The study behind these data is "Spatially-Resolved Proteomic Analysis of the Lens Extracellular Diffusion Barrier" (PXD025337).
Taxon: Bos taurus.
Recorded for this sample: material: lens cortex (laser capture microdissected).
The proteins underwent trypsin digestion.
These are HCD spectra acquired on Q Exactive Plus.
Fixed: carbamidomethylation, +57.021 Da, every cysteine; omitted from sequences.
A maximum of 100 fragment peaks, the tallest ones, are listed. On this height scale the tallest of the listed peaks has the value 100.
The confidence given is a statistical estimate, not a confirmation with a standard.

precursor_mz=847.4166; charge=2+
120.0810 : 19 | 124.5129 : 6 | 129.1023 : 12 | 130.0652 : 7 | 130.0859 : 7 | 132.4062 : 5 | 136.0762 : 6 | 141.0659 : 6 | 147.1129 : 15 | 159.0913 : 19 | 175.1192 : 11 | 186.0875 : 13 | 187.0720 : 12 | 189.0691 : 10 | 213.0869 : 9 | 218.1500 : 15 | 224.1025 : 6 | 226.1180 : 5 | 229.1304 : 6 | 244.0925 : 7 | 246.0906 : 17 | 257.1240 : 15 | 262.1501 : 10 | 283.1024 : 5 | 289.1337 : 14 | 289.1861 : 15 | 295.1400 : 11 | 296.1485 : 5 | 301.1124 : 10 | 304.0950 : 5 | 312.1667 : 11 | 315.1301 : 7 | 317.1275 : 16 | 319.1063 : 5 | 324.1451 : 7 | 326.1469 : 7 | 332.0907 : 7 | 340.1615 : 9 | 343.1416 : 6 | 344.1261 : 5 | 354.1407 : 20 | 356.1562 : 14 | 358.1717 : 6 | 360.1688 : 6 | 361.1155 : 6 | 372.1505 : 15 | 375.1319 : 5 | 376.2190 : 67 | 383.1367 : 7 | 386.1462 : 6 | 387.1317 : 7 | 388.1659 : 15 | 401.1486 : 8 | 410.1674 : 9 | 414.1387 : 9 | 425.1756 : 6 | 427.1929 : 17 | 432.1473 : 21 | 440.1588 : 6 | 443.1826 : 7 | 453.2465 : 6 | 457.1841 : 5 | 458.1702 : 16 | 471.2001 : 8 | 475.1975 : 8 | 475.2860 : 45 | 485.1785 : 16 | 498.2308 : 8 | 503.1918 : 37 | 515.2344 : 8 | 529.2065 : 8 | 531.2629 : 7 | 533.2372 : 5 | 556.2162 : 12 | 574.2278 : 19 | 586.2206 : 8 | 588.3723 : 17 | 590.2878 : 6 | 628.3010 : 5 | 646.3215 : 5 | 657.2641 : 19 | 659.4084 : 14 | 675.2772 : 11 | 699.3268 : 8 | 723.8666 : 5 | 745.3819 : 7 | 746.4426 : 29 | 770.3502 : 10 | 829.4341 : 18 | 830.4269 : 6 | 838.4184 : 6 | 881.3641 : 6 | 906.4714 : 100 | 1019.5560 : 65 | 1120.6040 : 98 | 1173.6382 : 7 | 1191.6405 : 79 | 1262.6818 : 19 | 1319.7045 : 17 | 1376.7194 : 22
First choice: ADMGGAATICSAIVSAAK
Probability correct: 99%
Modifications: only the fixed ones
Intensity explained: 62%
Backbone bonds with an ion: 16 of 17
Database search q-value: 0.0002
Source protein: Cytosol aminopeptidase (LAP3, P00727)
Protein's organism: Bos taurus
Neutral mass: 1692.819 Da
Annotation: 147.1129 (y1+), 218.1500 (y2+), 289.1861 (y3+), 376.2190 (y4+), 475.2860 (y5+), 588.3723 (y6+), 659.4084 (y7+), 746.4426 (y8+), 906.4714 (y9+), 1019.5560 (y10+), 1120.6040 (y11+), 1191.6405 (y12+), 1262.6818 (y13+), 1319.7045 (y14+), 1376.7194 (y15+), 187.0720 (b2+), 375.1319 (b4+), 503.1918 (b6+), 574.2278 (b7+), 675.2772 (b8+), 129.1023 (y1-H2O+), 130.0859 (y1-NH3+), 1173.6382 (y12-H2O+), 745.3819 (y16-H2O++), 485.1785 (b6-H2O+), 556.2162 (b7-H2O+), 657.2641 (b8-H2O+), 770.3502 (b9-H2O+), 475.1975 (a6+), 838.4184 (prec-H2O++), 186.0875 (internal-GGA), 189.0691 (internal-MG), 246.0906 (internal-MGG), 257.1240 (internal-GGAA), 304.0950 (internal-DMG), 317.1275 (internal-MGGA), 319.1063 (internal-CSA), 361.1155 (internal-DMGG)